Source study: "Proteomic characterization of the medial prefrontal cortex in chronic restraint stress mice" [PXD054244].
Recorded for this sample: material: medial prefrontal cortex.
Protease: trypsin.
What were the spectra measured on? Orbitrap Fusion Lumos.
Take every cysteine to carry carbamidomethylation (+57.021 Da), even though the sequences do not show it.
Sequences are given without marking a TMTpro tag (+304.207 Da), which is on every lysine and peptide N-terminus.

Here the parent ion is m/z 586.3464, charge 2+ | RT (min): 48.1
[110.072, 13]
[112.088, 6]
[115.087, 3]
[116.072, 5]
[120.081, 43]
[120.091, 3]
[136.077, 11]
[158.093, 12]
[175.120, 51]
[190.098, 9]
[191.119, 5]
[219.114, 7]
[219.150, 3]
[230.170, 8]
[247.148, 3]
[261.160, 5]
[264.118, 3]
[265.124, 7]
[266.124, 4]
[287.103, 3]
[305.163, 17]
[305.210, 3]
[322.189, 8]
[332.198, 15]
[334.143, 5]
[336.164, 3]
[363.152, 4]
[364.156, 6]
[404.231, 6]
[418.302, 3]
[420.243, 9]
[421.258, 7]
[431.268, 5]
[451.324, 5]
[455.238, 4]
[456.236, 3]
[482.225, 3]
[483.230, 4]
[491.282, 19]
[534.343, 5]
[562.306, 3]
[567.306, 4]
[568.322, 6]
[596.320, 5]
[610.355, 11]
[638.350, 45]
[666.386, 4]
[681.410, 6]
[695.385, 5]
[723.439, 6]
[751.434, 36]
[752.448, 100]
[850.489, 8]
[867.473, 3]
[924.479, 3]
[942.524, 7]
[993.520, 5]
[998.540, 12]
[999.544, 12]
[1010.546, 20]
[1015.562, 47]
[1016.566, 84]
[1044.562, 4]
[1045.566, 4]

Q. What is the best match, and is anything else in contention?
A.
1. DAFLVFR [high]

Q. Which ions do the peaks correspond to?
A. y_6 = 752.448 | y_1 = 175.120 | b_3 = 638.350 | imm. F = 120.081 | b_4 = 751.434 | b_2 = 491.282 | y_2-NH3 = 305.163 | int. AFL = 332.198 | y_1-NH3 = 158.093 | a_3 = 610.355 | b_1 = 420.243 | y_2 = 322.189 | int. AF = 219.114 | y_3 = 421.258 | y_5 = 681.410 | y_3-NH3 = 404.231 | imm. R-NH3 = 112.088 | a_4 = 723.439 | int. AF-CO = 191.119 | y_4 = 534.343 | int. AFLV = 431.268 | int. FL = 261.160